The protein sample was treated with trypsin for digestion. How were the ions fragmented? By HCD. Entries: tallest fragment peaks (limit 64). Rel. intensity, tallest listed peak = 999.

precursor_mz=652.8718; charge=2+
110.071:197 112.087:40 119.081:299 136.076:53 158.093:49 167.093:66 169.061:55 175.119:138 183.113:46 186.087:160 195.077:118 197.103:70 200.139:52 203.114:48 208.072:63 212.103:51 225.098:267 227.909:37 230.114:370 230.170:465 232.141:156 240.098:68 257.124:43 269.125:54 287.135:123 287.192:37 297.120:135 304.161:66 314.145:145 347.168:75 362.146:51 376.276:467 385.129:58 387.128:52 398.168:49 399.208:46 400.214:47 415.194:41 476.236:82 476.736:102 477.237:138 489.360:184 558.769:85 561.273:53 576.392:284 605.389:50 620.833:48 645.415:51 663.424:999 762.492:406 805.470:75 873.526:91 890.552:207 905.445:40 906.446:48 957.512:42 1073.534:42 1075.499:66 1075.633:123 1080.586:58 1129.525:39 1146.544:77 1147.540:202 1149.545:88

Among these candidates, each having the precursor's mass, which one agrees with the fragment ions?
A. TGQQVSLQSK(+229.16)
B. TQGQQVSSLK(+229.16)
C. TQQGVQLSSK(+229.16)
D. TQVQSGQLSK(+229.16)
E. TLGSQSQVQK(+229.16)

Result: B, TQGQQVSSLK(+229.16).

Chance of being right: 99%
Ions assigned: y1 at 376.28; y2 at 489.36; y3 at 576.39; y4 at 663.42; y5 at 762.49; y6 at 890.55; y8 at 1075.63; b2 at 230.11; b3 at 287.14; b4 at 415.19; y4-H2O at 645.42; y6-NH3 at 873.53; b2-H2O at 212.10; b3-H2O at 269.13; b4-NH3 at 398.17; int(QG-CO) at 158.09; int(QG) at 186.09; int(QQ) at 257.12; int(QGQ) at 314.15; cleaved tag at 230.17